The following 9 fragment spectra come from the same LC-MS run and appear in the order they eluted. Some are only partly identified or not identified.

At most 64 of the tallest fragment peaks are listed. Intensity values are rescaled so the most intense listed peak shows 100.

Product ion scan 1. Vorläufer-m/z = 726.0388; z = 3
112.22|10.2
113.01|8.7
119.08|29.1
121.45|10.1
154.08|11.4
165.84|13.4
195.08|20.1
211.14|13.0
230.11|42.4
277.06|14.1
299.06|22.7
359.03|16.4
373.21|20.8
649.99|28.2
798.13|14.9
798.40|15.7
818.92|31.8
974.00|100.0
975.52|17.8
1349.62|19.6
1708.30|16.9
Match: TQPAAAPSHSSASQSVAPKPEK
Probability: 0.60
Precursor neutral mass: 2175.095 Da
Annotation:
230.11 b2
373.21 y3
818.92 y16++
974.00 y20++

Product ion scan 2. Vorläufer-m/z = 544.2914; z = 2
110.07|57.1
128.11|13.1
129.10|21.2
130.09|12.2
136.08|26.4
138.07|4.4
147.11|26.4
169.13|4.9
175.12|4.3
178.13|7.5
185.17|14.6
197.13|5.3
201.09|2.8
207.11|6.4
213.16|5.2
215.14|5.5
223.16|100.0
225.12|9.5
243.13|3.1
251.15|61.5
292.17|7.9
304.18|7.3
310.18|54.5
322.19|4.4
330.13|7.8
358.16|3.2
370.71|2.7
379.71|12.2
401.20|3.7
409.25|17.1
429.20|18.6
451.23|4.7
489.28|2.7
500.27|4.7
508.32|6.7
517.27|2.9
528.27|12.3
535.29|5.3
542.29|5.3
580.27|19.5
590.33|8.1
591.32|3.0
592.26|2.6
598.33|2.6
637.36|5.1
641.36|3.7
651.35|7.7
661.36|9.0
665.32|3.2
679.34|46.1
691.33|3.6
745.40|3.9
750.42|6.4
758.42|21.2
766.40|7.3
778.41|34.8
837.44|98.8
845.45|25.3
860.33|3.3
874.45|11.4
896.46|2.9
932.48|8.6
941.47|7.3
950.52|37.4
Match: HIAEEVVYK
Probability: 0.99
PTMs: none
Precursor mass error: -2.5 ppm
Intensity explained: 75%
Cleavages seen: 8 of 8
Precursor neutral mass: 1086.568 Da
Order not fixed by the main ion series: none
Annotation:
110.07 imm H
129.10 y1-H2O
130.09 y1-NH3
136.08 imm Y
147.11 y1
201.09 int AE
223.16 a2
251.15 b2
292.17 y2-H2O
304.18 b3-H2O
310.18 y2
322.19 b3
330.13 int AEE
358.16 int EEV
409.25 y3
429.20 int AEEV
451.23 b4
508.32 y4
535.29 parent-H2O++
580.27 b5
637.36 y5
651.35 a6
679.34 b6
750.42 a7
766.40 y6
778.41 b7
837.44 y7
941.47 b8
950.52 y8

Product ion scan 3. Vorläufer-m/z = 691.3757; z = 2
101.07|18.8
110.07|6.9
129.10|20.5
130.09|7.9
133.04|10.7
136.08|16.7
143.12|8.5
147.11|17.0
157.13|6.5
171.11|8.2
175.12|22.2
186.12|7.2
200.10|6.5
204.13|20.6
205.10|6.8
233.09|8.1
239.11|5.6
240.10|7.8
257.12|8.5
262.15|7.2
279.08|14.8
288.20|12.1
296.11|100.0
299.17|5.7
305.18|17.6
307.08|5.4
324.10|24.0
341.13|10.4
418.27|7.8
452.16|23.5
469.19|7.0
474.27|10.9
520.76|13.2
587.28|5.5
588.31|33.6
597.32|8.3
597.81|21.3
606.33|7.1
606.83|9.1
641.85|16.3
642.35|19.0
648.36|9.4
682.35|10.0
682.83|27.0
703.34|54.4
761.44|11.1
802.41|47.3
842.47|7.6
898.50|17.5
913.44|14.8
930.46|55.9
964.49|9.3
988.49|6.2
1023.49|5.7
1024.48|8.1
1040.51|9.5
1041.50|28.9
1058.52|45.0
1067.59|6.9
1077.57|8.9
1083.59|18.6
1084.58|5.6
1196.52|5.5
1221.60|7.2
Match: VAQGQHLTELTGK
Probability: 0.99
PTMs: none
Precursor mass error: +0.5 ppm
Intensity explained: 31%
Cleavages seen: 10 of 12
Precursor neutral mass: 1380.737 Da
Order not fixed by the main ion series: G4-Q5, T8-E9
Annotation:
101.07 imm Q
110.07 imm H
129.10 y1-H2O
130.09 y1-NH3
143.12 a2
147.11 y1
171.11 b2
186.12 y2-H2O
204.13 y2
257.12 int AQG
299.17 b3
305.18 y3
418.27 y4
597.32 y11-H2O++
597.81 y11-NH3++
606.33 y11++
606.83 y11++ 13C
641.85 y12++
642.35 y12++ 13C
648.36 y6
761.44 y7
898.50 y8
964.49 b9
1077.57 b10
1083.59 y10
Probably mixed in: C(+57.02)YQQVDNGELR/2 at m/z 691.31, with y1 175.12, y2 288.20, b2 324.10, b3 452.16, y4 474.27, y5 588.31, y6 703.34, y7 802.41, y8 930.46, y9 1058.52

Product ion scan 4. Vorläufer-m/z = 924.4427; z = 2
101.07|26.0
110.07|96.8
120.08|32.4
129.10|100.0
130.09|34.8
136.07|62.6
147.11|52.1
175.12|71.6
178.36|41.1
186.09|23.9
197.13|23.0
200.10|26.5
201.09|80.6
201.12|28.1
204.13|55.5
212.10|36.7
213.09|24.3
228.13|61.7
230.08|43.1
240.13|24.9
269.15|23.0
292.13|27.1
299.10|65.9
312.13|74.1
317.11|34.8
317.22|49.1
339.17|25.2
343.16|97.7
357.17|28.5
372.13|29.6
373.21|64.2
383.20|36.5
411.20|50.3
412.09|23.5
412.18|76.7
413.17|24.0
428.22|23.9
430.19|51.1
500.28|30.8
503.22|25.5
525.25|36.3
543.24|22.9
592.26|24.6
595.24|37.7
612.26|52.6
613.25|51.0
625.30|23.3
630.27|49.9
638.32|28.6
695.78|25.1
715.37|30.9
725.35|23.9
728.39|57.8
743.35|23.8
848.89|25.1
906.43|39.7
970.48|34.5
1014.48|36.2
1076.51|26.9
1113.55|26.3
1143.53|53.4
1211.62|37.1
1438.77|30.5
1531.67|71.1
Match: TRLELDGNDELC(+57.02)DIGK
Probability: 0.90
PTMs: carbamidomethylation on C12
Precursor mass error: -1.2 ppm
Intensity explained: 20%
Cleavages seen: 7 of 15
Precursor neutral mass: 1846.871 Da
Order not fixed by the main ion series: T1-E4, L5-D6, G7-D9, L11-D13
Annotation:
129.10 y1-H2O
130.09 y1-NH3
147.11 y1
204.13 y2
317.22 y3
500.28 b4
728.39 b6
1014.48 b9
1143.53 b10
1531.67 b13

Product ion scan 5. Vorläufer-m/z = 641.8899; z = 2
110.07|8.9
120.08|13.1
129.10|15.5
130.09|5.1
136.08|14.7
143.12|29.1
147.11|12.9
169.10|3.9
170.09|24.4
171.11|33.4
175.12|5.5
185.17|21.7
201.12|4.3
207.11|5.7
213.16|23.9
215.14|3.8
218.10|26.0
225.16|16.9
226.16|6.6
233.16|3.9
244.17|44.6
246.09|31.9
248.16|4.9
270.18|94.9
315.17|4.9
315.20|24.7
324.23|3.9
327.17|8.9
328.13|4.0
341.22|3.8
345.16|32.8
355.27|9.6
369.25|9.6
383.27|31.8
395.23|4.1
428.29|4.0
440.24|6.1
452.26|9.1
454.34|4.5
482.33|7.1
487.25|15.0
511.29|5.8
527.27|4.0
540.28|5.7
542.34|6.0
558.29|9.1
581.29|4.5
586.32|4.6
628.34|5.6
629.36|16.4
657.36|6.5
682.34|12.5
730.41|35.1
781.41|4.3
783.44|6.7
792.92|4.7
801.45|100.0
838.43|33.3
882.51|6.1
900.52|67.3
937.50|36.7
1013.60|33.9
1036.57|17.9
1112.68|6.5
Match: GIVLVATSNIAPK
Probability: 0.99
PTMs: none
Precursor mass error: -0.3 ppm
Intensity explained: 60%
Cleavages seen: 10 of 12
Precursor neutral mass: 1281.765 Da
Order not fixed by the main ion series: G1-I2, S8-N9
Annotation:
129.10 y1-H2O
130.09 y1-NH3
143.12 a2
147.11 y1
169.10 int AP
171.11 b2
185.17 int IV-CO
213.16 int IV
226.16 y2-H2O
244.17 y2
270.18 b3
315.17 int SNI
315.20 y3
355.27 a4
383.27 b4
428.29 y4
454.34 a5
482.33 b5
629.36 y6
730.41 y7
783.44 y8-H2O
801.45 y8
882.51 y9-H2O
900.52 y9
1013.60 y10
Probably mixed in: NMVVGVTEGFTK/2 at m/z 641.33, with b2 246.09, y2 248.16, b3 345.16, y3 395.23, y5 581.29, y6 682.34, y7 781.41, y8 838.43, y9 937.50, y10 1036.57

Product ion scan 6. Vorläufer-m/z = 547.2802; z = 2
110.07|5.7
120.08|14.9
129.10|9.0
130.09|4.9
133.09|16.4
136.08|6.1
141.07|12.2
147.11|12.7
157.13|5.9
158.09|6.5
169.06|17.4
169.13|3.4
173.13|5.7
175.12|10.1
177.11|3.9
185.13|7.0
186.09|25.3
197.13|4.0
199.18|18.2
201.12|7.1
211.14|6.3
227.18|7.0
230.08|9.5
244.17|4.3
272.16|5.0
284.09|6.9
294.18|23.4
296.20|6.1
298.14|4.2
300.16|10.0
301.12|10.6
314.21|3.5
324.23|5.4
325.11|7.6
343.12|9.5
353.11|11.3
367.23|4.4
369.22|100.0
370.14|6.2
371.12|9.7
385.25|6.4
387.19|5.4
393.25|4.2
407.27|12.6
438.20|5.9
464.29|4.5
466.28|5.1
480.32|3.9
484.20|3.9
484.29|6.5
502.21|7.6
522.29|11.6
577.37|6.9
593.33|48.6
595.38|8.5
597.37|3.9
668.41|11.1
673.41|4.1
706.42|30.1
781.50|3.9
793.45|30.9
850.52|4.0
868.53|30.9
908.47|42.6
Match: ANDSIADIFK
Probability: 0.99
PTMs: none
Precursor mass error: +0.6 ppm
Intensity explained: 51%
Cleavages seen: 8 of 9
Precursor neutral mass: 1092.546 Da
Order not fixed by the main ion series: A1-N2
Annotation:
120.08 imm F
129.10 y1-H2O
130.09 y1-NH3
147.11 y1
157.13 int IA-CO
158.09 a2
169.06 b2-NH3
173.13 int SI-CO
185.13 int IA
186.09 b2
201.12 int SI
230.08 int ND
272.16 int SIA
284.09 b3-NH3
294.18 y2
300.16 int IAD
301.12 b3
370.14 b4-H2O
371.12 b4-NH3
387.19 int DSIA
407.27 y3
484.20 b5-NH3
522.29 y4
593.33 y5
706.42 y6
793.45 y7
908.47 y8

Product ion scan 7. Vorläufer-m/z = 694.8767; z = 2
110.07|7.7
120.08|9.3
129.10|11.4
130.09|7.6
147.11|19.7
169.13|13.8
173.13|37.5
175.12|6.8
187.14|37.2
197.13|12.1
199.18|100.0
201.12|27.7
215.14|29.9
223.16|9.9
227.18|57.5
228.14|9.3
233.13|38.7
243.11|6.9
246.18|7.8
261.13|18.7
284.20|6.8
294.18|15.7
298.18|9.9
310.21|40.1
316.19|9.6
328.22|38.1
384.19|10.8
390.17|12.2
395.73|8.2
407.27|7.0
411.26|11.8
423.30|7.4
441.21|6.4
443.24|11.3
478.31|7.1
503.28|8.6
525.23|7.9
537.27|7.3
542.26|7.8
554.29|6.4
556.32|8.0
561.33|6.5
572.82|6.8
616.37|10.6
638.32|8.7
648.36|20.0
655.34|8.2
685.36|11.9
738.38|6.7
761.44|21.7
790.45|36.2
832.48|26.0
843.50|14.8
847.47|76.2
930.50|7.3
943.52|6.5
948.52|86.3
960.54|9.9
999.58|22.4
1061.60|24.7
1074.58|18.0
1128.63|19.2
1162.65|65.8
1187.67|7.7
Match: M(+15.99)LEGVNILADAVK
Probability: 0.90
PTMs: oxidation on M1
Precursor mass error: +0.5 ppm
Intensity explained: 16%
Cleavages seen: 7 of 12
Precursor neutral mass: 1387.739 Da
Order not fixed by the main ion series: M1-L2, G4-V5, N6-I7, A9-A11
Annotation:
129.10 y1-H2O
130.09 y1-NH3
147.11 y1
197.13 b2-CH4SO
233.13 a2
246.18 y2
261.13 b2
390.17 b3
503.28 y5
616.37 y6
843.50 y8
999.58 y10
1128.63 y11

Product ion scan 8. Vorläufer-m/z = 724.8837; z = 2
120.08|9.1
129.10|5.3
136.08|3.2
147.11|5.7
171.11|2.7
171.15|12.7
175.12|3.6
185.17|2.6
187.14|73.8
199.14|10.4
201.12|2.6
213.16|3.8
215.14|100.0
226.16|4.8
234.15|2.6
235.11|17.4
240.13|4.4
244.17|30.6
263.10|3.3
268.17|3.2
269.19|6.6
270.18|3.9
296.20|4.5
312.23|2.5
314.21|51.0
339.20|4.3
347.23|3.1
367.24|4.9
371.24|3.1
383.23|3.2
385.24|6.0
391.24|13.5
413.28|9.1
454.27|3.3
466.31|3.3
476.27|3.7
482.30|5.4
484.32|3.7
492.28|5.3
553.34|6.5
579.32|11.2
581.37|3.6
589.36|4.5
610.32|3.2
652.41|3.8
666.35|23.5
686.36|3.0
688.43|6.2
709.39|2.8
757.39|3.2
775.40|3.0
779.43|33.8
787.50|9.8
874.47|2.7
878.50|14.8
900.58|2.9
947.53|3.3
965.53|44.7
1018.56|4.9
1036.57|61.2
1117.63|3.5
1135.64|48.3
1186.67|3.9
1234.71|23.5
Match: DFDGNIVVIELSK
Probability: 0.90
PTMs: none
Precursor mass error: -2.1 ppm
Intensity explained: 10%
Cleavages seen: 9 of 12
Precursor neutral mass: 1447.753 Da
Order not fixed by the main ion series: D1-F2, D3-N5
Annotation:
120.08 imm F
129.10 y1-H2O
147.11 y1
234.15 y2
235.11 a2
263.10 b2
347.23 y3
476.27 y4
589.36 y5
688.43 y6
787.50 y7
900.58 y8
1186.67 y11
Probably mixed in: TLVVASVLSSTFPK/2 at m/z 724.92, with b2 215.14, y2 244.17, b3 314.21, y3 391.24, b4 413.28, b5 484.32, y4 492.28, y5 579.32, y6 666.35, y7 779.43, y8 878.50, y9 965.53, y10 1036.57, y11 1135.64, y12 1234.71

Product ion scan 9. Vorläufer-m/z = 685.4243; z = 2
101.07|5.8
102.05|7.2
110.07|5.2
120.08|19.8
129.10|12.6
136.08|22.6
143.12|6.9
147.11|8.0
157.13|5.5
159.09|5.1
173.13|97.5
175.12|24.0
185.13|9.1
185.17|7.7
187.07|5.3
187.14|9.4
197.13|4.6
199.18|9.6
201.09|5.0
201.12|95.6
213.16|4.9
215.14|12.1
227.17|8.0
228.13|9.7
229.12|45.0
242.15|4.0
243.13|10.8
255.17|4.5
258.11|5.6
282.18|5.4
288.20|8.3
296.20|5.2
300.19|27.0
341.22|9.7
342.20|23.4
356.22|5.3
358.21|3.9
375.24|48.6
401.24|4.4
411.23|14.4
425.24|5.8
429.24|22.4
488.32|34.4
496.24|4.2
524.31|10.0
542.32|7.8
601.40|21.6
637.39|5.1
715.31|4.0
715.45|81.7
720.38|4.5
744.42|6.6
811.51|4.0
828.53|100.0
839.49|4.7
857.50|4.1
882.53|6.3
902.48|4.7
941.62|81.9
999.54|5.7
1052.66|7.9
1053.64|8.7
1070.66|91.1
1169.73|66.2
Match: SIVELLNLISLR
Probability: 0.99
PTMs: none
Precursor mass error: -0.0 ppm
Intensity explained: 84%
Cleavages seen: 10 of 11
Precursor neutral mass: 1368.834 Da
Order not fixed by the main ion series: S1-I2
Annotation:
102.05 imm E
173.13 a2
175.12 y1
185.17 int IV-CO
199.18 int LL-CO
201.12 b2
213.16 int IV
215.14 int EL-CO
227.17 int LL
228.13 int LN
229.12 int VE
243.13 int EL
282.18 b3-H2O
288.20 y2
300.19 b3
341.22 int LLN
342.20 int IVE
356.22 int ELL
358.21 y3-NH3
375.24 y3
401.24 a4
411.23 b4-H2O
429.24 b4
488.32 y4
524.31 b5-H2O
542.32 b5
601.40 y5
637.39 b6-H2O
715.45 y6
811.51 y7-NH3
828.53 y7
882.53 b8
941.62 y8
1053.64 y9-NH3
1070.66 y9
1169.73 y10

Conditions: Taxonomy: Vibrio cholerae O1 biovar El Tor str. N16961. Recorded for this sample: strain: N16961; material: membrane fraction; fraction: gel band 10. The sample was digested using trypsin. These spectra were measured on Orbitrap Fusion Lumos.